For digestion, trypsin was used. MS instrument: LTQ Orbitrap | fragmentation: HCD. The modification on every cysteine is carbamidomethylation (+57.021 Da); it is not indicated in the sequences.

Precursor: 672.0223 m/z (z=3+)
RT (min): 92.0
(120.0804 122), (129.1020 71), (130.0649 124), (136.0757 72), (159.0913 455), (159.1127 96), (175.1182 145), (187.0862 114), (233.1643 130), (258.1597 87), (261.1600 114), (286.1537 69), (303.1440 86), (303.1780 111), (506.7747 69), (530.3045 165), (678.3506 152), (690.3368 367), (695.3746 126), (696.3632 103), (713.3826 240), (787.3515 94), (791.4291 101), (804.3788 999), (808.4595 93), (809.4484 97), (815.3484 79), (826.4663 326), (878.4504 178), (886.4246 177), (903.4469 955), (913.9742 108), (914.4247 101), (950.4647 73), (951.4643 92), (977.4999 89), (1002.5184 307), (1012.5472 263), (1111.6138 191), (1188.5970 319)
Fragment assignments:
| m/z | ion |
|---|---|
| 175.1182 | y1 |
| 303.1780 | y2 |
| 530.3045 | y4 |
| 690.3368 | y5 |
| 804.3788 | y6 |
| 903.4469 | y7 |
| 1002.5184 | y8 |
| 1188.5970 | y9 |
| 713.3826 | b6 |
| 826.4663 | b7 |
| 1012.5472 | b8 |
| 506.7747 | b8(2+) |
| 1111.6138 | b9 |
| 286.1537 | y2-NH3 |
| 787.3515 | y6-NH3 |
| 886.4246 | y7-NH3 |
| 695.3746 | b6-H2O |
| 696.3632 | b6-NH3 |
| 808.4595 | b7-H2O |
| 809.4484 | b7-NH3 |
| 159.0913 | immonium W |
Shortlist:
1. EKLDNLIWVVNCNLQR: very strong, 99%
Mods: only the fixed ones; Precursor mass error: -0.7 ppm; Explained intensity: 74%; Backbone bonds with an ion: 9 of 15; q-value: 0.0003